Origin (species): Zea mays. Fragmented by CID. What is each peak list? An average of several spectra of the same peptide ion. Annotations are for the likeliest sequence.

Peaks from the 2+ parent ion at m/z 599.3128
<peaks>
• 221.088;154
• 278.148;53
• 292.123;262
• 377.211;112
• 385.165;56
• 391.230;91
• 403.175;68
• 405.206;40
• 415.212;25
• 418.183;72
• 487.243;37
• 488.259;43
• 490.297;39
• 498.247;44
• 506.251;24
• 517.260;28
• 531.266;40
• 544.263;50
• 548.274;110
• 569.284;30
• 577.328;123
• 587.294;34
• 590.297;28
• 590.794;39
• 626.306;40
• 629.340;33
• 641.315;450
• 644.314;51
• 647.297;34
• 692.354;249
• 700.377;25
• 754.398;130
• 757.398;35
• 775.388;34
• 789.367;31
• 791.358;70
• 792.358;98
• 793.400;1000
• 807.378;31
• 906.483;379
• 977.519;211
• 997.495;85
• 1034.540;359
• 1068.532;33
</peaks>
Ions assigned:
m/z 278.148: y2
m/z 391.230: y3
m/z 490.297: y4
m/z 577.328: y5
m/z 692.354: y6
m/z 793.400: y7
m/z 906.483: y8
m/z 977.519: y9
m/z 1034.540: y10
m/z 221.088: b2
m/z 292.123: b3
m/z 405.206: b4
m/z 506.251: b5
m/z 807.378: b8
m/z 775.388: y7-H2O
m/z 789.367: b8-H2O
m/z 377.211: a4
m/z 590.297: precursor-H2O 2+
m/z 590.794: precursor-NH3 2+
m/z 403.175: int. TDSV
m/z 415.212: int. DSVI
Interpretation: YGAITDSVIMK
Probability correct: 99%
Modifications: none
Formula: C53H88N12O17S
Theoretical neutral mass: 1196.6111 Da
Share of listed intensity explained: 67%
Bonds covered: 9 of 10
Residues whose order the peaks leave open: M10-K11